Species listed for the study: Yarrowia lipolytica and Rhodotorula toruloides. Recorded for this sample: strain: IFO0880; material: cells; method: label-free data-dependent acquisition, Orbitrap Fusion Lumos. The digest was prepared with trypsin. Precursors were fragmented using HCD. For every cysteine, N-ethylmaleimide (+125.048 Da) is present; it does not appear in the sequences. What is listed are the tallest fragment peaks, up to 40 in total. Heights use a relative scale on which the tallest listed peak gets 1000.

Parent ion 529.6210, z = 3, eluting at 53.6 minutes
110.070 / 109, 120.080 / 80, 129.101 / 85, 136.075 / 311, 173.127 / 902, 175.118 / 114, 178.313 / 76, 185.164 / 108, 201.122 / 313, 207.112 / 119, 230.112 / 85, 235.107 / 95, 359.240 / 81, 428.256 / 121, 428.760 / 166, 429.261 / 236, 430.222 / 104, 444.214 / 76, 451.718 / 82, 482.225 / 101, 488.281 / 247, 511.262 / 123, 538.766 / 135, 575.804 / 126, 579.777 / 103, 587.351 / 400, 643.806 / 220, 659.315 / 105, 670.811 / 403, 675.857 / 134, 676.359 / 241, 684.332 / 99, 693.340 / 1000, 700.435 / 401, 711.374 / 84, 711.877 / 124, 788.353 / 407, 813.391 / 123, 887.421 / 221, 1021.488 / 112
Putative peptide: GRTTDQEVLVEALR 0.99
Formula: C66H115N21O24
Matched intensity: 25%
Interpreted peaks: y1 = 175.118, y3 = 359.240, y4 = 488.281, y5 = 587.351, y6 = 700.435, b6 = 659.315, b7 = 788.353, b8 = 887.421, b8^2+ = 444.214